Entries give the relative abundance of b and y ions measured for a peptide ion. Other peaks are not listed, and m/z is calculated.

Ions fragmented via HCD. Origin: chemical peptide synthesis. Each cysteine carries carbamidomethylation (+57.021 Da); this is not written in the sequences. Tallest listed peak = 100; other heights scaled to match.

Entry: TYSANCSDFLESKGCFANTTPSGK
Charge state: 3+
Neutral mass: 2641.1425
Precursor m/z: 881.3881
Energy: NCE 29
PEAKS
147.11=8.00 <y1>
204.13=13.00 <y2>
265.12=50.98 <b2>
291.17=8.00 <y3>
352.15=14.00 <b3>
388.22=100.00 <y4>
489.27=23.00 <y5>
590.31=12.00 <y6>
634.31=9.00 <y12 2+>
677.82=8.00 <y13 2+>
704.36=16.00 <y7>
742.35=13.00 <y14 2+>
775.39=13.00 <y8>
798.89=12.00 <y15 2+>
872.42=41.99 <y16 2+>
922.46=12.00 <y9>
929.94=11.00 <y17 2+>
973.45=30.00 <y18 2+>
1053.47=30.00 <y19 2+>
1082.49=11.00 <y10>
1110.49=30.00 <y20 2+>
1139.52=39.99 <y11>
1146.01=13.00 <y21 2+>
1189.52=49.00 <y22 2+>
1354.64=16.00 <y13>
END

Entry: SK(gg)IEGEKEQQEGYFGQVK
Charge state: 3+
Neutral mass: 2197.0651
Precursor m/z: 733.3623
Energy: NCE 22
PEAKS
147.11=4.00 <y1>
246.18=2.00 <y2>
330.18=26.00 <b2>
431.26=5.00 <y4>
443.26=21.00 <b3>
508.26=1.00 <b8 2+>
528.26=2.00 <y9 2+>
572.30=15.00 <b4>
578.33=6.00 <y5>
592.29=3.00 <y10 2+>
629.33=1.00 <b5>
636.31=10.00 <b10 2+>
700.84=18.01 <b11 2+>
720.86=9.00 <y12 2+>
729.35=5.00 <b12 2+>
741.39=4.00 <y6>
758.37=4.00 <b6>
785.38=3.00 <y13 2+>
798.41=18.99 <y7>
810.88=5.00 <b13 2+>
813.89=29.00 <y14 2+>
878.41=56.01 <y15 2+>
884.41=3.00 <b14 2+>
927.46=12.00 <y8>
934.95=100.00 <y16 2+>
976.95=4.00 <b16 2+>
1015.51=2.00 <b8>
1026.49=4.00 <b17 2+>
1055.52=5.00 <y9>
1143.56=3.00 <b9>
END

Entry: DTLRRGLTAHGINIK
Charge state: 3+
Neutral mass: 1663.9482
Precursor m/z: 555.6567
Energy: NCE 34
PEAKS
147.11=100.00 <y1>
217.08=10.00 <b2>
244.17=4.00 <y4 2+>
260.20=21.00 <y2>
321.69=2.00 <b5 2+>
341.21=6.00 <y6 2+>
350.20=2.00 <b6 2+>
374.24=8.00 <y3>
457.26=2.00 <b8 2+>
486.27=4.00 <b4>
492.78=6.00 <b9 2+>
512.30=6.00 <y10 2+>
561.31=15.00 <b10 2+>
589.82=38.99 <b11 2+>
646.37=27.00 <b12 2+>
681.40=8.00 <y6>
703.39=85.01 <b13 2+>
759.93=10.00 <b14 2+>
END

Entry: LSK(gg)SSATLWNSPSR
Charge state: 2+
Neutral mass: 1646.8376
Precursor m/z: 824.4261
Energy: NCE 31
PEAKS
175.12=7.00 <y1>
359.20=22.00 <y3>
443.26=18.01 <b3>
446.24=21.00 <y4>
530.29=7.00 <b4>
560.28=28.00 <y5>
688.36=5.00 <b6>
724.37=22.00 <y12 2+>
746.36=50.00 <y6>
767.88=17.00 <y13 2+>
789.41=6.00 <b7>
859.44=31.01 <y7>
902.49=6.00 <b8>
960.49=45.00 <y8>
1031.53=33.01 <y9>
1088.57=3.00 <b9>
1118.56=60.99 <y10>
1205.59=100.00 <y11>
1289.65=3.00 <b11>
1447.73=6.00 <y12>
END

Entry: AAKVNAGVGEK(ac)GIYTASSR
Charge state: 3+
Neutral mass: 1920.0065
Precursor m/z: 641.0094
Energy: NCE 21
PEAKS
262.15=4.00 <y2>
271.18=1.00 <b3>
306.68=1.00 <b7 2+>
342.67=10.00 <y6 2+>
349.18=10.00 <y3>
370.24=3.00 <b4>
399.21=4.00 <y7 2+>
420.22=17.00 <y4>
427.72=3.00 <y8 2+>
449.24=4.00 <b10 2+>
484.29=6.00 <b5>
512.77=23.00 <y9 2+>
521.27=37.99 <y5>
534.30=31.01 <b11 2+>
555.32=6.00 <b6>
562.81=17.00 <b12 2+>
577.30=5.00 <y10 2+>
605.81=26.00 <y11 2+>
612.35=7.00 <b7>
619.35=35.01 <b13 2+>
655.34=5.00 <y12 2+>
683.85=7.00 <y13 2+>
684.33=100.00 <y6>
700.88=11.00 <b14 2+>
711.41=29.00 <b8>
719.37=6.00 <y14 2+>
751.40=8.00 <b15 2+>
768.44=7.00 <b9>
776.39=2.00 <y15 2+>
786.92=5.00 <b16 2+>
797.42=15.00 <y7>
825.93=3.00 <y16 2+>
830.44=1.00 <b17 2+>
854.44=68.02 <y8>
889.97=3.00 <y17 2+>
897.48=11.00 <b10>
1024.54=12.00 <y9>
1067.58=8.00 <b11>
1124.61=10.00 <b12>
1210.61=6.00 <y11>
1237.69=7.00 <b13>
END

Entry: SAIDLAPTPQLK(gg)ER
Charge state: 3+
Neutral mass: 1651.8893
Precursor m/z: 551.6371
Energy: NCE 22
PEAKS
159.08=24.00 <b2>
272.16=13.00 <b3>
304.16=2.00 <y2>
330.20=2.00 <y4 2+>
387.19=15.00 <b4>
442.75=47.00 <y6 2+>
493.27=8.00 <y7 2+>
500.27=7.00 <b5>
541.80=100.00 <y8 2+>
546.30=9.00 <y3>
571.31=12.00 <b6>
577.32=58.98 <y9 2+>
633.86=23.00 <y10 2+>
659.38=8.00 <y4>
668.36=2.00 <b7>
691.38=58.01 <y11 2+>
747.92=45.00 <y12 2+>
769.41=3.00 <b8>
787.44=3.00 <y5>
884.49=24.00 <y6>
985.54=2.00 <y7>
994.52=2.00 <b10>
1082.60=22.00 <y8>
1153.63=2.00 <y9>
END

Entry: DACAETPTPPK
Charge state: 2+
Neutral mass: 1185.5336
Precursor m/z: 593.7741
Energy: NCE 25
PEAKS
147.11=2.00 <y1>
187.07=14.00 <b2>
244.17=6.00 <y2>
341.22=47.00 <y3>
347.10=37.99 <b3>
418.14=12.00 <b4>
442.27=2.00 <y4>
500.74=100.00 <y9 2+>
536.26=4.00 <y10 2+>
539.32=21.00 <y5>
547.18=9.00 <b5>
640.37=32.01 <y6>
648.23=12.00 <b6>
745.28=1.00 <b7>
769.41=49.00 <y7>
840.45=79.00 <y8>
846.33=8.00 <b8>
1000.48=28.00 <y9>
END

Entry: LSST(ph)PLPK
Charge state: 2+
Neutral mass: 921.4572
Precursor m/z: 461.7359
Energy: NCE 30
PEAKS
147.11=22.00 <y1>
201.12=38.99 <b2>
244.17=72.02 <y2>
405.19=5.00 <y7 2+>
454.30=64.01 <y4>
635.32=4.00 <y5>
722.35=45.00 <y6>
809.38=100.00 <y7>
END

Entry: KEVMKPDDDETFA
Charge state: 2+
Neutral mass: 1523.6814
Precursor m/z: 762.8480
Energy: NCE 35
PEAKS
237.12=100.00 <y2>
258.14=26.88 <b2>
338.17=5.97 <y3>
357.21=38.81 <b3>
414.72=2.99 <b7 2+>
472.23=10.45 <b8 2+>
488.25=44.79 <b4>
529.74=20.90 <b9 2+>
594.27=11.94 <b10 2+>
616.35=46.28 <b5>
644.79=13.44 <b11 2+>
713.40=1.49 <b6>
718.32=1.49 <b12 2+>
828.43=7.46 <b7>
909.35=10.45 <y8>
943.46=5.97 <b8>
1037.44=4.48 <y9>
1058.48=7.46 <b9>
1168.48=1.49 <y10>
1187.52=8.96 <b10>
1267.55=2.99 <y11>
1288.57=8.96 <b11>
END